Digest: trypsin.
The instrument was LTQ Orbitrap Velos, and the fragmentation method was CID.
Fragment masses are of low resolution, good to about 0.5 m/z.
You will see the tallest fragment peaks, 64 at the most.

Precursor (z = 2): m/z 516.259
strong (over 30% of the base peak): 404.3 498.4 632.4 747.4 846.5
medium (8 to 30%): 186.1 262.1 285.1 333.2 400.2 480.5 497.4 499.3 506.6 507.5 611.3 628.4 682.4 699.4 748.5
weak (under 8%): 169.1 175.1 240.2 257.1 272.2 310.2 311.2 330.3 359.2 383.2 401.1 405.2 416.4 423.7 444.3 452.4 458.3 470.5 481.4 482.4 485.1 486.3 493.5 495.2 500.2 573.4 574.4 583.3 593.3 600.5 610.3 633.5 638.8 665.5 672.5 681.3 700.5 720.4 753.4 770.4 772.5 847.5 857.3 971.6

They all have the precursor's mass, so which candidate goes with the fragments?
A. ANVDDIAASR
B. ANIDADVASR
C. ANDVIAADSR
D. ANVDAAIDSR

ANVDDIAASR, choice A. b and y ions matched in the spectrum: 16 for A, 12 for B, 10 for C and 12 for D.

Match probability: 99%
Fragment ions:
169.1: b2-NH3
175.1: y1
186.1: b2
257.1: a3
262.1: y2
285.1: b3
333.2: y3
383.2: b4-NH3
400.2: b4
401.1: b4 iso1
404.3: y4
405.2: y4 iso1
423.7: y8++
497.4: b5-H2O
507.5: precursor-H2O++
610.3: b6-H2O
611.3: b6-NH3
628.4: b6
632.4: y6
633.5: y6 iso1
681.3: b7-H2O
682.4: b7-NH3
699.4: b7
700.5: b7 iso1
747.4: y7
748.5: y7 iso1
753.4: b8-NH3
770.4: b8
846.5: y8
847.5: y8 iso1
857.3: b9